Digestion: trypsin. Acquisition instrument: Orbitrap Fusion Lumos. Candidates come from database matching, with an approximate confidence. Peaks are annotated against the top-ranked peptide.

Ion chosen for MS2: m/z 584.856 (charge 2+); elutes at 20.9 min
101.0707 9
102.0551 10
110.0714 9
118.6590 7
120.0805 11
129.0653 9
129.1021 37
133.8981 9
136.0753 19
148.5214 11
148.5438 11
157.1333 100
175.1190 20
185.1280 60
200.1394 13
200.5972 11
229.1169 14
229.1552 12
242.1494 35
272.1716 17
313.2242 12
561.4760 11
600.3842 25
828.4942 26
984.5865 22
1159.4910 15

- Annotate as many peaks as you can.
  y1+: 175.1190
y2+: 272.1716
y5+: 600.3842
y7+: 828.4942
y9+: 984.5865
b2+: 185.1280
b3+: 242.1494
a2+: 157.1333
int DL: 229.1169

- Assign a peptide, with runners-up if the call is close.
  1. ALGVDLSIKPR | confident, 99%